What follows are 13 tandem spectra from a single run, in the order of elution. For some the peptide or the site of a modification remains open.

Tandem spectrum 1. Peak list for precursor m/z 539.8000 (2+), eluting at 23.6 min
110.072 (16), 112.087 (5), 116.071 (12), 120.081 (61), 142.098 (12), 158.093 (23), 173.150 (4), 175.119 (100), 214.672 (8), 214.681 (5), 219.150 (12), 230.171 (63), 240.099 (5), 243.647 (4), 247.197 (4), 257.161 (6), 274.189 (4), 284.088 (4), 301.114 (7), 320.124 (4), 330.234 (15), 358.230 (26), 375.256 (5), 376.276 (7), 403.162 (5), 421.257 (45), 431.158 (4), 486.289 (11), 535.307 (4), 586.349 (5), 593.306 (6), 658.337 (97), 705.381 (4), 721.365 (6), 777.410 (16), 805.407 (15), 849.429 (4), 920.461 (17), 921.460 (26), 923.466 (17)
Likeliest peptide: [+229.1629]-QQGDFVR - secure
Observed mass: 1077.585 Da; Residues whose order the peaks leave open: G3-D4
Ion assignments: 175.119 = y1 | 274.189 = y2 | 421.257 = y3 | 593.306 = y5 | 721.365 = y6 | 358.230 = b1 | 486.289 = b2 | 658.337 = b4 | 805.407 = b5 | 158.093 = y1-NH3 | 257.161 = y2-NH3 | 330.234 = a1 | 777.410 = a5 | 301.114 = int. QGD | 320.124 = int. GDF | 112.087 = immonium R-NH3 | 120.081 = immonium F | 230.171 = cleaved tag

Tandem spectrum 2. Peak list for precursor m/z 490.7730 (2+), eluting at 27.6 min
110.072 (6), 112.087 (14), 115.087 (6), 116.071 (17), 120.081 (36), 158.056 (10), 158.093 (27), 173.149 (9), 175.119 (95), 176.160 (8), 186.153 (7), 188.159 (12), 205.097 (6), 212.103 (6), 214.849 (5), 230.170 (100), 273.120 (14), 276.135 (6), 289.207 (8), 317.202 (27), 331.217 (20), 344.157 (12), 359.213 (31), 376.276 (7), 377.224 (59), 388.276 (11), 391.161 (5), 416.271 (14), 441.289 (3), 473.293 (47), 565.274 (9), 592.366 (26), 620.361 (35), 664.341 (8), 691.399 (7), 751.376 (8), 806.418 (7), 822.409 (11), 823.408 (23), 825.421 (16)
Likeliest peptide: [+229.1629]-SVGFADR - secure
From protein: Obscurin (Obscn, A2AAJ9); Organism: Mus musculus; Observed mass: 979.531 Da; Residues whose order the peaks leave open: none
Ion assignments: 175.119 = y1 | 565.274 = y5 | 664.341 = y6 | 317.202 = b1 | 416.271 = b2 | 473.293 = b3 | 620.361 = b4 | 691.399 = b5 | 806.418 = b6 | 158.093 = y1-NH3 | 273.120 = y2-NH3 | 344.157 = y3-NH3 | 289.207 = a1 | 388.276 = a2 | 592.366 = a4 | 205.097 = int. GF | 276.135 = int. GFA | 391.161 = int. GFAD | 112.087 = immonium R-NH3 | 120.081 = immonium F | 230.170 = cleaved tag

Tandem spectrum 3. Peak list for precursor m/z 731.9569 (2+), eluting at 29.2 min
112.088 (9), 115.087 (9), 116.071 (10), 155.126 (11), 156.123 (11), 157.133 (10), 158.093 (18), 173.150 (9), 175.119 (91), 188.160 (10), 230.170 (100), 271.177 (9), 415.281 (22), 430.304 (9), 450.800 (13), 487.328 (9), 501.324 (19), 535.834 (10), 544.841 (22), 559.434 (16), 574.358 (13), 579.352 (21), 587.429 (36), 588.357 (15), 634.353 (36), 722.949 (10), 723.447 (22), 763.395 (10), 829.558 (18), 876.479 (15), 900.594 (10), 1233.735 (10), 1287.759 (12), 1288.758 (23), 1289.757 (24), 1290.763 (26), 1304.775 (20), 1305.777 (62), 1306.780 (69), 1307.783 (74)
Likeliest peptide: [+229.1629]-K[+229.1629]IEATSSLR - secure
From protein: Titin (Ttn, A2ASS6); Organism: Mus musculus; Observed mass: 1461.899 Da; Residues whose order the peaks leave open: none
Ion assignments: 175.119 = y1 | 634.353 = y6 | 763.395 = y7 | 876.479 = y8 | 587.429 = b1 | 829.558 = b3 | 900.594 = b4 | 450.800 = b4 2+ | 501.324 = b5 2+ | 544.841 = b6 2+ | 588.357 = b7 2+ | 158.093 = y1-NH3 | 271.177 = y2-NH3 | 535.834 = b6-H2O 2+ | 579.352 = b7-H2O 2+ | 559.434 = a1 | 722.949 = parent-H2O 2+ | 723.447 = parent-NH3 2+ | 112.088 = immonium R-NH3 | 230.170 = cleaved tag

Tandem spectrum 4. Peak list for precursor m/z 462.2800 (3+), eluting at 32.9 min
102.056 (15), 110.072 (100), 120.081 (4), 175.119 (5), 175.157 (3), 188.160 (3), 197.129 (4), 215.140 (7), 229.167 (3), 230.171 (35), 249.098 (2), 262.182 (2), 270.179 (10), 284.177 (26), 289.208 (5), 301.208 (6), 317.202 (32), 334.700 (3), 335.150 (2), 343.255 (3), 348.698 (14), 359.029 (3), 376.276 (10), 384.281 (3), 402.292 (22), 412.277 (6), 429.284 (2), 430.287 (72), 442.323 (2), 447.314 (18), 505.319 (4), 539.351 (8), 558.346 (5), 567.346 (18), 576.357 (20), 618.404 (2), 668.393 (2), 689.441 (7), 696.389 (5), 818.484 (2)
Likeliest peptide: [+229.1629]-SHLEELAK[+229.1629] - uncertain; or [+229.1629]-SLHEELAK[+229.1629] - outside chance; or [+229.1629]-SHLELEAK[+229.1629] - outside chance
These differ by one swap of neighbours.
Observed mass: 1383.818 Da
Ion assignments for the leading candidate: 376.276 = y1 | 447.314 = y2 | 689.441 = y4 | 818.484 = y5 | 317.202 = b1 | 567.346 = b3 | 284.177 = b3 2+ | 696.389 = b4 | 348.698 = b4 2+ | 430.287 = y2-NH3 | 289.208 = a1 | 539.351 = a3 | 668.393 = a4 | 102.056 = immonium E | 110.072 = immonium H | 230.171 = cleaved tag

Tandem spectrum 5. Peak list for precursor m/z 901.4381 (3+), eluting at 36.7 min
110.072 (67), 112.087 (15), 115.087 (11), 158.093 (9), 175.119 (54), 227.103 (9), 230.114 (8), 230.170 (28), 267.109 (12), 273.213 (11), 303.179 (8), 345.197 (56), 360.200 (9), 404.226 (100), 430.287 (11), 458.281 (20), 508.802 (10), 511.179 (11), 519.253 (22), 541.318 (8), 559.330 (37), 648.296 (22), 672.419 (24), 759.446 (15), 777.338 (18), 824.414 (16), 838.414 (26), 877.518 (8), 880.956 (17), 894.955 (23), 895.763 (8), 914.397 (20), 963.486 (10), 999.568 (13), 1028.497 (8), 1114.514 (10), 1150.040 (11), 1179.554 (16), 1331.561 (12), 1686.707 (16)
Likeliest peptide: [+229.1629]-DLTLSTRPEEGC[+57.0215]SLHEEDTQR - secure
Observed mass: 2701.292 Da; Residues whose order the peaks leave open: T6-R7, P8-E10, G11-C12
Ion assignments: 175.119 = y1 | 303.179 = y2 | 404.226 = y3 | 519.253 = y4 | 648.296 = y5 | 777.338 = y6 | 914.397 = y7 | 1114.514 = y9 | 1331.561 = y11 | 1686.707 = y14 | 1179.554 = y20 2+ | 345.197 = b1 | 458.281 = b2 | 559.330 = b3 | 672.419 = b4 | 759.446 = b5 | 508.802 = b7 2+ | 838.414 = b13 2+ | 894.955 = b14 2+ | 963.486 = b15 2+ | 1150.040 = b18 2+ | 158.093 = y1-NH3 | 541.318 = b3-H2O | 999.568 = b7-NH3 | 430.287 = a2 | 895.763 = parent-NH3 3+ | 227.103 = int. PE | 230.114 = int. TQ | 267.109 = int. HE | 511.179 = int. HEED | 110.072 = immonium H | 112.087 = immonium R-NH3 | 230.170 = cleaved tag

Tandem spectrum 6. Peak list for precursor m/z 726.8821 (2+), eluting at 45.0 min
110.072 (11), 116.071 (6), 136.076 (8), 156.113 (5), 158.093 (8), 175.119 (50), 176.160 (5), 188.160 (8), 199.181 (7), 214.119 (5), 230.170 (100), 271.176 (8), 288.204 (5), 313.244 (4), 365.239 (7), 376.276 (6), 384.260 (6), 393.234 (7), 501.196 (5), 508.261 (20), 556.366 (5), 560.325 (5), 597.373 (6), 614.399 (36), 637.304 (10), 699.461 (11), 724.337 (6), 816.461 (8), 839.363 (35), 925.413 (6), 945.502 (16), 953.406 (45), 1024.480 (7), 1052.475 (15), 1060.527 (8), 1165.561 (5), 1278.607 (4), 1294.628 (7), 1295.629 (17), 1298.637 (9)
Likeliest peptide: [+229.1629]-YDESDNVLIR - secure
From protein: Mitochondrial import inner membrane translocase subunit TIM44 (Timm44, O35857); Organism: Mus musculus; Observed mass: 1451.750 Da; Residues whose order the peaks leave open: none
Ion assignments: 175.119 = y1 | 288.204 = y2 | 614.399 = y5 | 816.461 = y7 | 945.502 = y8 | 1060.527 = y9 | 393.234 = b1 | 508.261 = b2 | 637.304 = b3 | 724.337 = b4 | 839.363 = b5 | 953.406 = b6 | 1052.475 = b7 | 1165.561 = b8 | 158.093 = y1-NH3 | 271.176 = y2-NH3 | 384.260 = y3-NH3 | 597.373 = y5-NH3 | 365.239 = a1 | 925.413 = a6 | 1024.480 = a7 | 214.119 = int. NV | 136.076 = immonium Y | 230.170 = cleaved tag

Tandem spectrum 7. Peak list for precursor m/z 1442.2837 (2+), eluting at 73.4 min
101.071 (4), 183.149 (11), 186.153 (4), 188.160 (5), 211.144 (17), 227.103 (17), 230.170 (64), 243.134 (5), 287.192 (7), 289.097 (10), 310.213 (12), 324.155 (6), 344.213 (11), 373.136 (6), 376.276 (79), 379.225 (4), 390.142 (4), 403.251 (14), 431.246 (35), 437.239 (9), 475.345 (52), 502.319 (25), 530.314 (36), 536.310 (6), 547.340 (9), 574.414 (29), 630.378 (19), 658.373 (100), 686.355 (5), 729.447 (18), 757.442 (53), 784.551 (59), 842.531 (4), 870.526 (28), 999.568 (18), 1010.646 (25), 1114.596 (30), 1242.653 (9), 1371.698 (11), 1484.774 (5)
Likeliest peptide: [+229.1629]-GGSVQVLEDQELTC[+57.0215]QPEPLVVK[+229.1629] - secure
Observed mass: 2882.553 Da; Residues whose order the peaks leave open: T13-Q15, P16-E17, P18-L19
Ion assignments: 376.276 = y1 | 475.345 = y2 | 574.414 = y3 | 784.551 = y5 | 1010.646 = y7 | 287.192 = b1 | 344.213 = b2 | 431.246 = b3 | 530.314 = b4 | 658.373 = b5 | 757.442 = b6 | 870.526 = b7 | 999.568 = b8 | 1114.596 = b9 | 1242.653 = b10 | 1371.698 = b11 | 1484.774 = b12 | 403.251 = a3 | 502.319 = a4 | 630.378 = a5 | 729.447 = a6 | 842.531 = a7 | 183.149 = int. PL-CO | 211.144 = int. PL | 227.103 = int. PE | 243.134 = int. LE | 289.097 = int. C[+57.0215]Q | 310.213 = int. PLV | 324.155 = int. PEP | 373.136 = int. EDQ | 390.142 = int. TC[+57.0215]Q | 437.239 = int. PEPL | 536.310 = int. PEPLV | 101.071 = immonium Q | 230.170 = cleaved tag

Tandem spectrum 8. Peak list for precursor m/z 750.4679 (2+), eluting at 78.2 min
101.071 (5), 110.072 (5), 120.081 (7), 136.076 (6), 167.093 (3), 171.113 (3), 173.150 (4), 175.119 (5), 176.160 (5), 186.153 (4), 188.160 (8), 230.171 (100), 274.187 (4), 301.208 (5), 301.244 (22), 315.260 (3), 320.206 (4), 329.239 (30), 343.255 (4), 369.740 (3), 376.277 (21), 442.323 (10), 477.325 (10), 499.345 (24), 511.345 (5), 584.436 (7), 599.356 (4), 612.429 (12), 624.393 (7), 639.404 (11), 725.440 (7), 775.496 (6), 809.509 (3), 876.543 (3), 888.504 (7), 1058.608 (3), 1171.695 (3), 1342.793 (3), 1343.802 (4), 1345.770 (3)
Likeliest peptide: [+229.1629]-VLGIYTFTK[+229.1629] - secure
From protein: E3 ubiquitin-protein ligase UBR4 (Ubr4, A2AN08); Organism: Mus musculus; Observed mass: 1498.921 Da; Residues whose order the peaks leave open: none
Ion assignments: 376.277 = y1 | 477.325 = y2 | 624.393 = y3 | 725.440 = y4 | 888.504 = y5 | 1058.608 = y7 | 1171.695 = y8 | 329.239 = b1 | 442.323 = b2 | 499.345 = b3 | 612.429 = b4 | 775.496 = b5 | 876.543 = b6 | 301.244 = a1 | 584.436 = a4 | 171.113 = int. LG | 120.081 = immonium F | 136.076 = immonium Y | 230.171 = cleaved tag

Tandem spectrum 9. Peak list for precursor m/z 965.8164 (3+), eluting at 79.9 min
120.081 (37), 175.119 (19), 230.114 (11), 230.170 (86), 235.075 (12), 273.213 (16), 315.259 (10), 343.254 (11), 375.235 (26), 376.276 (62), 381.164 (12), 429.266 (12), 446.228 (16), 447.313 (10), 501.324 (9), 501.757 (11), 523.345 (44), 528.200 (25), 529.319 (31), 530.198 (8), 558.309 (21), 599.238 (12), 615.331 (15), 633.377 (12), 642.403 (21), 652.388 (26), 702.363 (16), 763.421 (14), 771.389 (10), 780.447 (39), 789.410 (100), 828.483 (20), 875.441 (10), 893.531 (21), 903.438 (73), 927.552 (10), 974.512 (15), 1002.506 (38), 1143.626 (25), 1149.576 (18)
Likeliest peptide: [+229.1629]-AGAEGSSNVFSM[+15.9949]FDQTQIQEFK[+229.1629] - secure
From protein: Myosin regulatory light chain 11 (Myl11, P97457); Organism: Mus musculus; Observed mass: 2894.427 Da; Residues whose order the peaks leave open: A1-A3, S7-N8, S11-Q17
Ion assignments: 376.276 = y1 | 523.345 = y2 | 652.388 = y3 | 780.447 = y4 | 893.531 = y5 | 429.266 = b3 | 558.309 = b4 | 615.331 = b5 | 702.363 = b6 | 903.438 = b8 | 1002.506 = b9 | 1149.576 = b10 | 763.421 = y4-NH3 | 771.389 = b7-H2O | 273.213 = a1 | 875.441 = a8 | 974.512 = a9 | 230.114 = int. QT | 235.075 = int. SM[+15.9949] | 120.081 = immonium F | 230.170 = cleaved tag

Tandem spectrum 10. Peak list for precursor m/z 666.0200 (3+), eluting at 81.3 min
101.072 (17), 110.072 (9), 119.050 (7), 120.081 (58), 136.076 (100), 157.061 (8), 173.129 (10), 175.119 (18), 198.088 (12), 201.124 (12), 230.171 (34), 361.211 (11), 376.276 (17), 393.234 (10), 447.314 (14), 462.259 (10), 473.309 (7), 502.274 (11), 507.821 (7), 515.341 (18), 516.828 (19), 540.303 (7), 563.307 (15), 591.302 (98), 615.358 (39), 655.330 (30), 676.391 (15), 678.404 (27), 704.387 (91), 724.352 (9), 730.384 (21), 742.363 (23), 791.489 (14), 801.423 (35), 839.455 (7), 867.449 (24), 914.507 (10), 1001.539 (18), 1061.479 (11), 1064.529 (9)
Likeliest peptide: [+229.1629]-MTELYQSLADLNNVR - secure
From protein: Dystrophin (Dmd, P11531); Organism: Mus musculus; Observed mass: 1995.038 Da; Residues whose order the peaks leave open: N12-V14
Ion assignments: 175.119 = y1 | 502.274 = y4 | 615.358 = y5 | 730.384 = y6 | 801.423 = y7 | 914.507 = y8 | 1001.539 = y9 | 361.211 = b1 | 462.259 = b2 | 591.302 = b3 | 704.387 = b4 | 867.449 = b5 | 1064.529 = b7-H2O | 563.307 = a3 | 676.391 = a4 | 839.455 = a5 | 173.129 = int. SL-CO | 201.124 = int. SL | 101.072 = immonium Q | 136.076 = immonium Y | 230.171 = cleaved tag

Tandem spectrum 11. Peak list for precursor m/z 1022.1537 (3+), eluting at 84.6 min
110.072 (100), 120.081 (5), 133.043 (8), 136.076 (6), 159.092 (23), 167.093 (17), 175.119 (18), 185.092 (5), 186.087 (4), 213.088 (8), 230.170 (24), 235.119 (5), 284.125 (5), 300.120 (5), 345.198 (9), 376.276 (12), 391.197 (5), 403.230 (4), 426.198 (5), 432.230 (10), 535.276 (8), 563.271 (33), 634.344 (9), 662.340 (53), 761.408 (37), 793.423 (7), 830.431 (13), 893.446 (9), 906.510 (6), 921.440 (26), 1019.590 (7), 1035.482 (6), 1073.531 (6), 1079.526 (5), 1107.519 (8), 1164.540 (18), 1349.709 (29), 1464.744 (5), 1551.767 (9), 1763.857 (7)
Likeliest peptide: [+229.1629]-DSMVVC[+57.0215]WGHPDSDGGSEIINYIVER - secure
From protein: Titin (Ttn, A2ASS6); Organism: Mus musculus; Observed mass: 3063.439 Da; Residues whose order the peaks leave open: P10-D11, G14-E17, N20-I22, V23-E24
Ion assignments: 175.119 = y1 | 403.230 = y3 | 793.423 = y6 | 906.510 = y7 | 1019.590 = y8 | 1349.709 = y12 | 1464.744 = y13 | 1551.767 = y14 | 1763.857 = y16 | 345.198 = b1 | 432.230 = b2 | 563.271 = b3 | 662.340 = b4 | 761.408 = b5 | 921.440 = b6 | 1107.519 = b7 | 1164.540 = b8 | 535.276 = a3 | 634.344 = a4 | 893.446 = a6 | 1079.526 = a7 | 185.092 = int. PD-CO | 213.088 = int. PD | 235.119 = int. HP | 300.120 = int. PDS | 391.197 = int. INY | 110.072 = immonium H | 133.043 = immonium C(cam) | 136.076 = immonium Y | 159.092 = immonium W | 230.170 = cleaved tag

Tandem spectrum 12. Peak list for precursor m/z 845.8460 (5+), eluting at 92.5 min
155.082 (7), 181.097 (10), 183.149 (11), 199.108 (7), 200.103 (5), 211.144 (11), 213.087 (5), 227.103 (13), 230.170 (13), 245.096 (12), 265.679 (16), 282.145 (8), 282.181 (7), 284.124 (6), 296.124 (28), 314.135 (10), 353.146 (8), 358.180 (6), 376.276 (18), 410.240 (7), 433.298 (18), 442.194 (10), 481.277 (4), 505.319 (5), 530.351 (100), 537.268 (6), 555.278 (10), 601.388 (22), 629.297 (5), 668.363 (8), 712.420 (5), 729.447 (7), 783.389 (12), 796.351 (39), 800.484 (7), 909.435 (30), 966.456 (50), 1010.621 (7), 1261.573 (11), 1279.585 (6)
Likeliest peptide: [+229.1629]-FC[+57.0215]SGDLGPESILPDTQLLDPM[+15.9949]LAEAPTTPLAQAPGK[+229.1629] - probable
From protein: Long-chain fatty acid transport protein 1 (Slc27a1, Q60714); Organism: Mus musculus; Observed mass: 4224.194 Da; Residues whose order the peaks leave open: F1-C2, S3-D5, P8-S10, I11-T28, P29-L30
Ion assignments: 376.276 = y1 | 433.298 = y2 | 530.351 = y3 | 265.679 = y3 2+ | 601.388 = y4 | 729.447 = y5 | 800.484 = y6 | 1010.621 = y8 | 537.268 = b2 | 796.351 = b5 | 909.435 = b6 | 966.456 = b7 | 1279.585 = b10 | 712.420 = y5-NH3 | 1261.573 = b10-H2O | 155.082 = int. GP | 181.097 = int. PT-H2O | 183.149 = int. LP-CO | 199.108 = int. PT | 200.103 = int. AQ | 211.144 = int. LP | 213.087 = int. PD | 227.103 = int. PE | 245.096 = int. PM[+15.9949] | 282.181 = int. PLA | 284.124 = int. GPE | 296.124 = int. PES-H2O | 314.135 = int. PES | 358.180 = int. PM[+15.9949]L | 410.240 = int. PLAQ | 442.194 = int. PDTQ | 481.277 = int. PLAQA | 555.278 = int. PDTQL | 629.297 = int. PM[+15.9949]LAEA | 668.363 = int. PDTQLL | 230.170 = cleaved tag

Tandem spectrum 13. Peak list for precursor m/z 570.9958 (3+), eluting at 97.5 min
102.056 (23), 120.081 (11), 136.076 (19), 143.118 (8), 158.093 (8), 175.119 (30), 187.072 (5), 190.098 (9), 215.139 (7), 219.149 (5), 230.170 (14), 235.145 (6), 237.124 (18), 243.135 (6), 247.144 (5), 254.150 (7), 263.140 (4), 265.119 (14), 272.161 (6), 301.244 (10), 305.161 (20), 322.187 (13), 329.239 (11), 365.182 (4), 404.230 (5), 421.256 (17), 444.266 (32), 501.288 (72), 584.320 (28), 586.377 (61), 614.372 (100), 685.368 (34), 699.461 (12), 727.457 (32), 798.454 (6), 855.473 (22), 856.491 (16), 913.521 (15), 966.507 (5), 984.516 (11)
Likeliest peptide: [+229.1629]-VDGLLEGLTYVFR - secure
From protein: Titin (Ttn, A2ASS6); Organism: Mus musculus; Observed mass: 1709.966 Da; Residues whose order the peaks leave open: none
Ion assignments: 175.119 = y1 | 322.187 = y2 | 421.256 = y3 | 584.320 = y4 | 685.368 = y5 | 798.454 = y6 | 855.473 = y7 | 984.516 = y8 | 329.239 = b1 | 444.266 = b2 | 501.288 = b3 | 614.372 = b4 | 727.457 = b5 | 856.491 = b6 | 913.521 = b7 | 158.093 = y1-NH3 | 305.161 = y2-NH3 | 404.230 = y3-NH3 | 966.507 = y8-H2O | 301.244 = a1 | 586.377 = a4 | 699.461 = a5 | 187.072 = int. EG | 215.139 = int. LT | 219.149 = int. VF-CO | 235.145 = int. YV-CO | 237.124 = int. TY-CO | 243.135 = int. LE | 247.144 = int. VF | 254.150 = int. GLT-H2O | 263.140 = int. YV | 265.119 = int. TY | 272.161 = int. GLT | 102.056 = immonium E | 120.081 = immonium F | 136.076 = immonium Y | 230.170 = cleaved tag

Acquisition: The sample was sourced from Mus musculus. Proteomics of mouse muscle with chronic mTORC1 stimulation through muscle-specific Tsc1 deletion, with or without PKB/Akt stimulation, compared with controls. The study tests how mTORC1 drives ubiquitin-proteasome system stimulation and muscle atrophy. Experimental condition: material: skeletal muscle. Protein cleavage by trypsin. Spectra were acquired on Q Exactive HF.